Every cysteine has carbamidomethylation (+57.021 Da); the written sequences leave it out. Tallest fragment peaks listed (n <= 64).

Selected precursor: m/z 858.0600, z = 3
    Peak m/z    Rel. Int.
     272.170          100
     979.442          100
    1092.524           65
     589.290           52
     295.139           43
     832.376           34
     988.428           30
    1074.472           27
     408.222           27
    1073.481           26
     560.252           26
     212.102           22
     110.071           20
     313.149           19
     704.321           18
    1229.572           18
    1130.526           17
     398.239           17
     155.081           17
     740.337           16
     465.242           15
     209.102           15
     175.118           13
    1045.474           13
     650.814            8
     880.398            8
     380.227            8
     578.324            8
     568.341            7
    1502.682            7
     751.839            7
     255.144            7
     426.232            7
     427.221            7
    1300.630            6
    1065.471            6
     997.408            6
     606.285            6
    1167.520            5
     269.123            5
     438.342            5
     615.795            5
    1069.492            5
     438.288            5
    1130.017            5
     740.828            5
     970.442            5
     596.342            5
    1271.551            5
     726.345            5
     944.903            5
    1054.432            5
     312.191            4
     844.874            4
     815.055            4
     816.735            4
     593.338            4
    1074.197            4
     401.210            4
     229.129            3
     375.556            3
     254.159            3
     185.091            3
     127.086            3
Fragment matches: 110.071 is Imm-H; 127.086 is a2+; 155.081 is b2+; 175.118 is y1+; 209.102 is int(AH); 212.102 is b3+; 254.159 is y2-H2O+; 255.144 is y2-NH3+; 272.170 is y2+; 295.139 is b4-H2O+; 313.149 is b4+; 398.239 is a5+; 401.210 is y3+; 408.222 is b5-H2O+; 426.232 is b5+; 465.242 is b6-H2O+; 568.341 is a7+; 578.324 is b7-H2O+; 589.290 is y5+; 596.342 is b7+; 606.285 is y10-H2O++; 650.814 is y11++; 704.321 is y6+; 740.337 is b16++; 751.839 is y13++; 832.376 is y7+; 844.874 is y15++; 880.398 is y16++; 944.903 is y17++; 979.442 is y8+; 988.428 is y18++; 1069.492 is b12+; 1073.481 is y20++; 1092.524 is y9+; 1130.017 is y21++; 1130.526 is y21++ 13C; 1229.572 is y10+; 1271.551 is b14+; 1300.630 is y11+; 1502.682 is y13+
Top hit: PGGTLGLSEAADSDAHLFQDSTEPR as its M+1 isotope [fairly high]
Formula: C108H167N31O42
Monoisotopic mass: 2570.1885 Da
Bonds covered: 19 of 24
Source protein: 182 kDa tankyrase-1-binding protein (TNKS1BP1, Q9C0C2)
Location: 1590-1614
Precursor neutral mass: 2571.158 Da (M+1 peak)

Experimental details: Material from Homo sapiens was analysed. Protein cleavage by trypsin. Tandem mass spectra were obtained by HCD.